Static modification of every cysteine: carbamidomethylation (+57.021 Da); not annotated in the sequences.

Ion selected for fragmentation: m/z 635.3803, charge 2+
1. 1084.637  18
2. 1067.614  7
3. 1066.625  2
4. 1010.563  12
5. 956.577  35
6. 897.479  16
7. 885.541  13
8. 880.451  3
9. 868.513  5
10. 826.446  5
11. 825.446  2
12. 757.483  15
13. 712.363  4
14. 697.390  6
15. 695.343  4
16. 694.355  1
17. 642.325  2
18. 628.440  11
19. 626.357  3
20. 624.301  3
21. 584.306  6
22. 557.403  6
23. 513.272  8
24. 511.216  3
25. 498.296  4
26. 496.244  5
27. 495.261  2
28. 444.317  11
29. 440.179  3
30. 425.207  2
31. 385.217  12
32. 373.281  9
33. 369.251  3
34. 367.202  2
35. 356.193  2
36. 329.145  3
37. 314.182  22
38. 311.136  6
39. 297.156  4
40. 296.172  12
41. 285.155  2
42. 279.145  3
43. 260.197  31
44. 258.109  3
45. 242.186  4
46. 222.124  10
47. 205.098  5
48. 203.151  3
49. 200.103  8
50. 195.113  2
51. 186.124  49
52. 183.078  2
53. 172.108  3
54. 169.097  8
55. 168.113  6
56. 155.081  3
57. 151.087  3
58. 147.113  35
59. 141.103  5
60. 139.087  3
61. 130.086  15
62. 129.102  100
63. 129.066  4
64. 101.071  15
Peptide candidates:
1. GKQAQEALAILK, near certain
Mods: none; Calculated mass: 1268.7452 Da; Share of listed intensity explained: 84%; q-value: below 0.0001; Protein match: 50S ribosomal protein L22 (rplV, A0ACD4B4S6); Neutral mass: 1268.746 Da
Peak labels:
1. 1084.637  18 <y10>
2. 1067.614  7 <y10-NH3>
3. 1066.625  2 <y10-H2O>
4. 1010.563  12 <b10>
5. 956.577  35 <y9>
6. 897.479  16 <b9>
7. 885.541  13 <y8>
8. 880.451  3 <b9-NH3>
9. 868.513  5 <y8-NH3>
10. 826.446  5 <b8>
11. 825.446  2 <?>
12. 757.483  15 <y7>
13. 712.363  4 <?>
14. 697.390  6 <?>
15. 695.343  4 <b7-H2O>
16. 694.355  1 <?>
17. 642.325  2 <b6>
18. 628.440  11 <y6>
19. 626.357  3 <?>
20. 624.301  3 <?>
21. 584.306  6 <?>
22. 557.403  6 <y5>
23. 513.272  8 <?>
24. 511.216  3 <?>
25. 498.296  4 <?>
26. 496.244  5 <?>
27. 495.261  2 <?>
28. 444.317  11 <y4>
29. 440.179  3 <?>
30. 425.207  2 <?>
31. 385.217  12 <b4>
32. 373.281  9 <y3>
33. 369.251  3 <ALAI internal>
34. 367.202  2 <?>
35. 356.193  2 <?>
36. 329.145  3 <AQE internal>
37. 314.182  22 <b3>
38. 311.136  6 <AQE-H2O internal>
39. 297.156  4 <b3-NH3>
40. 296.172  12 <b3-H2O>
41. 285.155  2 <?>
42. 279.145  3 <?>
43. 260.197  31 <y2>
44. 258.109  3 <QE internal>
45. 242.186  4 <y2-H2O>
46. 222.124  10 <?>
47. 205.098  5 <?>
48. 203.151  3 <?>
49. 200.103  8 <QA internal>
50. 195.113  2 <?>
51. 186.124  49 <b2>
52. 183.078  2 <?>
53. 172.108  3 <QA-CO internal>
54. 169.097  8 <b2-NH3>
55. 168.113  6 <b2-H2O>
56. 155.081  3 <?>
57. 151.087  3 <?>
58. 147.113  35 <y1>
59. 141.103  5 <?>
60. 139.087  3 <?>
61. 130.086  15 <y1-NH3>
62. 129.102  100 <y1-H2O>
63. 129.066  4 <?>
64. 101.071  15 <imm(Q)>

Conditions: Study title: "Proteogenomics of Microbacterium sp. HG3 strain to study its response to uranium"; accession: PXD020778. Sample source (organism): Microbacterium sp. Experimental condition: strain: HG3. Enzyme used for proteolysis: trypsin. Measurements were performed with Q Exactive HF as the instrument.